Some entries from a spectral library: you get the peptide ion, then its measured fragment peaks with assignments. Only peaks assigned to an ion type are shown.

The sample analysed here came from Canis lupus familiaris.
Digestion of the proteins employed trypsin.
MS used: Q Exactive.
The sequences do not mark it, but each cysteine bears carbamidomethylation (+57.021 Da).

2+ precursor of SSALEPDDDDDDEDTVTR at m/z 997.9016
185.1280 7 internal AL
228.0978 43 b3-18
243.1340 10 internal LE
246.1076 32 b3
276.1669 7 y2
314.1696 5 internal ALE
331.1975 7 a4
359.1935 9 b4
476.2827 8 y4
720.3561 6 y6
754.2881 35 y13(2+)
950.4079 16 y8
1065.4363 8 y9
1180.4579 8 y10
1295.4817 8 y11
1410.5208 8 y12
1507.5664 100 y13
1618.5880 6 y14-18
Probability correct: 99%